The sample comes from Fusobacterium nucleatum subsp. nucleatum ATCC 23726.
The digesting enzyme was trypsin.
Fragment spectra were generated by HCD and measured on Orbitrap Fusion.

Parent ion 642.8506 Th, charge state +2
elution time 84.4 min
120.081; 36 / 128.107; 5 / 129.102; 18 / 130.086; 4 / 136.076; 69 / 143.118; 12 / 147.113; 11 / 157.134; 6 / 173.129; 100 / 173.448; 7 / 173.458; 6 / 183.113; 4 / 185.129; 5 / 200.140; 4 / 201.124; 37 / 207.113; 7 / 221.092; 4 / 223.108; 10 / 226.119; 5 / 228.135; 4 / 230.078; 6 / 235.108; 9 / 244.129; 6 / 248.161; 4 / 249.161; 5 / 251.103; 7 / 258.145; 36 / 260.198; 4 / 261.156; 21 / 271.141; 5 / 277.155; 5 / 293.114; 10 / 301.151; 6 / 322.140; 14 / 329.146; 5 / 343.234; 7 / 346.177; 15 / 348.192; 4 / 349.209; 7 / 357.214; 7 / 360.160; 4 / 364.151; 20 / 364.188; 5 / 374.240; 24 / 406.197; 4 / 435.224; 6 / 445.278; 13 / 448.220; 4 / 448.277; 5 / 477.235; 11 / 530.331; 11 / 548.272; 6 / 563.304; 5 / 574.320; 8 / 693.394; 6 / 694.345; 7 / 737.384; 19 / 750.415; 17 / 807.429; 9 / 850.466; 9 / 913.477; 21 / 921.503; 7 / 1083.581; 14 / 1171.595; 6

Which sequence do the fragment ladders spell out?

Precursor neutral mass is 1283.687 Da (m/z 642.8506, charge state 2+).

y-ion ladder, read starting at the C-terminus, from H2O plus a proton (19.018):
y1 147.113: +128.095 = K
y2 261.156: +114.043 = N
y3 374.240: +113.084 = L/I
y4 445.278: +71.038 = A
y5 574.320: +129.042 = E
y6 737.384: +163.064 = Y
y7 850.466: +113.082 = L/I
y8 921.503: +71.037 = A
y10 1171.595: +250.092 = a gap (could be S + Y, in either order)
Mass difference, last y ion to MH+: 113.10 = L/I

Series: b; read from: N-terminus; start: a proton (1.007):
b2 201.124: +200.117 = a gap (could be L/I + S, or T + V, in either order)
b3 364.188: +163.064 = Y
b4 435.224: +71.036 = A

Between the cleavages of b 201.124 and y 1171.595, by the precursor mass: 87.02 = S

The spectrum matches ISYAIYEAINK, whose calculated mass is 1283.676 Da. The mass differences alone cannot distinguish L from I.

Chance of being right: 0.90
Fragment ions: 129.102 y1-H2O, 130.086 y1-NH3, 136.076 imm(Y), 147.113 y1, 157.134 internal AI-CO, 173.129 a2, 183.113 b2-H2O, 185.129 internal AI, 200.140 internal IN-CO, 201.124 b2, 207.113 internal YA-CO, 223.108 internal SY-CO, 228.135 internal IN, 235.108 internal YA, 244.129 y2-NH3, 249.161 internal IY-CO, 251.103 internal SY, 261.156 y2, 277.155 internal IY, 293.114 internal YE, 322.140 internal SYA, 346.177 b3-H2O, 348.192 internal YAI, 357.214 y3-NH3, 364.151 internal YEA, 364.188 b3, 374.240 y3, 406.197 internal IYE, 435.224 b4, 445.278 y4, 477.235 internal AIYE, 574.320 y5, 737.384 y6, 850.466 y7, 921.503 y8, 1171.595 y10
Likely also present: TVGIYGYGVNLK (2+), giving 258.145 b3, 260.198 y2, 530.331 y5, 693.394 y6, 750.415 y7, 913.477 y8, 1083.581 y10